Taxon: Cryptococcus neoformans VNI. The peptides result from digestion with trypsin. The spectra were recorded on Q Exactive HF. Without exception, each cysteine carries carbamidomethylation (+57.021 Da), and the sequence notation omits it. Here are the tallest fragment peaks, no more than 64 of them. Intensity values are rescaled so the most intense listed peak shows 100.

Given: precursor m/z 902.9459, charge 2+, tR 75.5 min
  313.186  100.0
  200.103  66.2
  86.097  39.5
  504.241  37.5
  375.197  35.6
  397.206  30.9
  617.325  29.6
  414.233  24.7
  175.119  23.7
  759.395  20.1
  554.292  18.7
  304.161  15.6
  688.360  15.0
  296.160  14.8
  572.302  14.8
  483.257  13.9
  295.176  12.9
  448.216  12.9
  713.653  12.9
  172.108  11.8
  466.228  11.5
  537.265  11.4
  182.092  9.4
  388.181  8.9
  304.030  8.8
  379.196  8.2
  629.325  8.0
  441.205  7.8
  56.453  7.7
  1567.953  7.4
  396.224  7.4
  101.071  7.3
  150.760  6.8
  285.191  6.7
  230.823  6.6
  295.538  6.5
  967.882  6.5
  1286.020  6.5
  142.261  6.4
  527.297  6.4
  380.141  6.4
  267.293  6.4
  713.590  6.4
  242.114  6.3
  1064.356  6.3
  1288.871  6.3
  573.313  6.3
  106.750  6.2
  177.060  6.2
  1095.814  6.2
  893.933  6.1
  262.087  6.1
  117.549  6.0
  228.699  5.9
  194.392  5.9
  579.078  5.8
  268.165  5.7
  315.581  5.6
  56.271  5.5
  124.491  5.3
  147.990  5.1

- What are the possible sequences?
  QAITSAGSGCIAALEAER
Certainty: firm, 99%

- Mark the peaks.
    86.097 imm. L/I
  101.071 a1
  172.108 a2
  175.119 y1
  182.092 b2-H2O
  200.103 b2
  285.191 a3
  295.176 b3-H2O
  296.160 b3-NH3
  304.161 y2
  313.186 b3
  375.197 y3
  396.224 b4-H2O
  397.206 b4-NH3
  414.233 b4
  483.257 b5-H2O
  504.241 y4
  554.292 b6-H2O
  572.302 b6
  617.325 y5
  629.325 b7
  688.360 y6
  759.395 y7
  893.933 precursor-H2O²⁺

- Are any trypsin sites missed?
  No missed sites.